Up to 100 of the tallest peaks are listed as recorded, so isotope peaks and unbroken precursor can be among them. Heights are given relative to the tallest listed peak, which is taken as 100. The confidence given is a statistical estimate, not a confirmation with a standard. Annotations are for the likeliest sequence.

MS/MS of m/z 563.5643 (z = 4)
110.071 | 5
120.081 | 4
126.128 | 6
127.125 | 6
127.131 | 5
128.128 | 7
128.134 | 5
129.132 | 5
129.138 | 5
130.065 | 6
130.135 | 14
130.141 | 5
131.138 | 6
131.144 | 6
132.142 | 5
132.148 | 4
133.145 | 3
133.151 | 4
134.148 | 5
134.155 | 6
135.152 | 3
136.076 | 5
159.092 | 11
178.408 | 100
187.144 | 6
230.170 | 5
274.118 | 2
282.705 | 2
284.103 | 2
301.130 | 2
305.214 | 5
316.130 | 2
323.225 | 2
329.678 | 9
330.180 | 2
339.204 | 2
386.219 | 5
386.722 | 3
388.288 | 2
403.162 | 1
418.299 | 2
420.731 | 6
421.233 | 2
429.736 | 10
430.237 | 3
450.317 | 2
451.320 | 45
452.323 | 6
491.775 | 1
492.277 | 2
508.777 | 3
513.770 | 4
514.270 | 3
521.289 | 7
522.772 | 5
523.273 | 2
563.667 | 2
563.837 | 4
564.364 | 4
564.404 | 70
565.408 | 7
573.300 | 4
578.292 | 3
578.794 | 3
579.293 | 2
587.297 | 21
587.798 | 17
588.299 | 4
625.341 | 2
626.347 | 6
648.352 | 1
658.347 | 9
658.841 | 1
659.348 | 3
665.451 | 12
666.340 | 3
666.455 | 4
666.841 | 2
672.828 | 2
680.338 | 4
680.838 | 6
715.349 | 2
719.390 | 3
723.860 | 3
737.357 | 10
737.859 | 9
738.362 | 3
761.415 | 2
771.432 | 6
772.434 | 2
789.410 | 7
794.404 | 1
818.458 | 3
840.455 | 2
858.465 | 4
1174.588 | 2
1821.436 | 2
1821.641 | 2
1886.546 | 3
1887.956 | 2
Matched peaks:
y1 +K(tmtpro)	451.320
y2++ +I	282.705
y3 +T	665.451
b2 +(tmtpro)-TD	521.289
b3 +H	658.347
b3++	329.678
b4 +L	771.432
b4++	386.219
b5 +S	858.465
b5++	429.736
b6++ +W	522.772
b7++ +E	587.297
b8++ +W	680.338
b9++ +N	737.357
b5-H2O	840.455
b5-H2O++	420.731
b6-H2O++	513.770
b7-H2O++	578.292
internal SW	274.118
internal WN	301.130
internal WE	316.130
internal SWE	403.162
imm. H	110.071
imm. W	159.092
whole tag	305.214
tag reporter	126.128
tag reporter	127.125
tag reporter	127.131
tag reporter	128.128
tag reporter	128.134
tag reporter	129.132
tag reporter	129.138
tag reporter	130.135
tag reporter	130.141
tag reporter	131.138
tag reporter	131.144
tag reporter	132.142
tag reporter	132.148
tag reporter	133.145
tag reporter	133.151
tag reporter	134.148
tag reporter	134.155
tag reporter	135.152
b3++ isotope	330.180
b4++ isotope	386.722
b5-H2O++ isotope	421.233
b5++ isotope	430.237
y1 isotope	452.323
b6-H2O++ isotope	514.270
b6++ isotope	523.273
b7-H2O++ isotope	578.794
b7-H2O++ 2nd isotope	579.293
b7++ isotope	587.798
b7++ 2nd isotope	588.299
b3 isotope	659.348
y3 isotope	666.455
b8++ isotope	680.838
b9++ isotope	737.859
b9++ 2nd isotope	738.362
b4 isotope	772.434
Assignment: (tmtpro)-TDHLSWEWNLTIK(tmtpro)
Posterior probability: 0.99
PTMs: a TMTpro tag on the N-terminus and a TMTpro tag on K13 | Elemental formula: C92[13C]14H161N21[15N]4O28 | Precursor error: -0.6 ppm | Share of listed intensity explained: 56% | Cleavages seen: 11 of 12 | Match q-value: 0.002 | Measured neutral mass: 2250.228 Da | Order not fixed by the main ion series: T1-D2

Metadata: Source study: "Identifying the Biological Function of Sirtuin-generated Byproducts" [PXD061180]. Organism of origin: Homo sapiens. Sample conditions: strain: HCT116; material: cell lysate; extract: soluble fraction after 48-58 °C heat gradient; multiplexed treatments: water control, O-acetyl-ADP-ribose, ADP-ribose, nicotinamide, NAD, AMP (1 mM each). Cleaved with trypsin. Measured on Orbitrap Fusion Lumos (HCD).